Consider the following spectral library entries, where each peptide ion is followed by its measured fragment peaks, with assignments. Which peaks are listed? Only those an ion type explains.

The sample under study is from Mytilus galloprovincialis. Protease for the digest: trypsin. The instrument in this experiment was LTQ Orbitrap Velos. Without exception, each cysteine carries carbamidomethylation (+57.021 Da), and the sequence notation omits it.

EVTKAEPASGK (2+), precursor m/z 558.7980
129.102	61	y1-H2O
130.086	13	y1-NH3
141.102	12	internal PA-CO
147.112	23	y1
169.097	24	internal PA
186.123	14	y2-H2O
201.123	100	a2
204.134	36	y2
211.107	10	b2-H2O
212.139	11	internal TK-H2O
229.119	12	b2
230.150	29	internal TK
238.119	8	internal PAS-H2O
256.128	11	internal PAS
291.165	36	y3
362.203	12	y4
441.247	9	y5-H2O
459.254	56	y5
511.285	8	b5-H2O
570.285	7	y6-H2O
588.302	9	y6
640.334	8	b6-H2O
658.334	8	b6
659.334	38	y7
787.430	15	y8
888.473	21	y9
ID confidence: 99%